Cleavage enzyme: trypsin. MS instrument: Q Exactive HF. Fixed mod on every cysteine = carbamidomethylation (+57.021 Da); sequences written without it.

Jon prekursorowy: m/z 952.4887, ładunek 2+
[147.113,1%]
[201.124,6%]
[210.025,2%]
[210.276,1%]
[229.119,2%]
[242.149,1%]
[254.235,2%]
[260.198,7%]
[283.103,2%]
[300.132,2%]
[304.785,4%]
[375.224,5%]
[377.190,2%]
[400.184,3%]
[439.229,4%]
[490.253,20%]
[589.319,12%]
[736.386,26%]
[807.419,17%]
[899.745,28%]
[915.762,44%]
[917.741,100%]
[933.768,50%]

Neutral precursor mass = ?
1902.963 Da, calculated as (m/z − 1.00728) × 2.

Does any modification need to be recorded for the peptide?
Yes - deamidation on N14.

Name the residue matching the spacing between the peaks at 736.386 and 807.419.
A residue mass of 71.037, that of alanine (A), matches the observed gap of 71.033.

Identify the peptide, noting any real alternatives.
DLNGQLQQTVAFVN[Deamidated]DLK
Match probability: 0.99

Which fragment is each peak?
147.113 = y1; 201.124 = a2; 229.119 = b2; 260.198 = y2; 300.132 = internal-NGQ; 375.224 = y3; 400.184 = b4; 490.253 = y4; 589.319 = y5; 736.386 = y6; 807.419 = y7

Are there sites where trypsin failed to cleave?
The peptide contains none.

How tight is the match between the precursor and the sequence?
Calculated m/z 952.4916 implies an error of -3.1 ppm.